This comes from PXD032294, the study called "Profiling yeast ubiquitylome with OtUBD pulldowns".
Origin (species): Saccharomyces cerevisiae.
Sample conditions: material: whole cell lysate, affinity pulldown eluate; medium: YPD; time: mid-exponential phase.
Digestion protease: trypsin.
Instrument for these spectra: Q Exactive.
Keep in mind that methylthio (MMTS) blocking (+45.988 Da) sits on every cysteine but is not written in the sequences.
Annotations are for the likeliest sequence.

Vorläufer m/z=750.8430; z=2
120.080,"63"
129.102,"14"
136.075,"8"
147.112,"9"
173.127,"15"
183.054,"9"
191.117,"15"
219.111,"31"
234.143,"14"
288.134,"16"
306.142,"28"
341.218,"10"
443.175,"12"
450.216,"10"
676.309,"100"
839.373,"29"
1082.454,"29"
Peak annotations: y1 +K at 147.112 | y2 +S at 234.143 | y4 +TD at 450.216 | y6 +PE at 676.309 | y7 +Y at 839.373 | y9 +NE at 1082.454 | b2 +FA at 219.111 | b3 +S at 306.142 | y1-H2O at 129.102 | b3-H2O at 288.134 | a2 at 191.117 | internal-PETD at 443.175 | immonium F at 120.080 | immonium Y at 136.075
Shortlist:
1. FASLNEYPETDSK [firm, 99%]
Elemental formula: C66H97N15O25
Bonds covered: 8 of 12
From protein: Transcription initiation factor TFIID subunit 2 (TAF2, P23255)
Organism: Saccharomyces cerevisiae
Precursor neutral mass: 1499.671 Da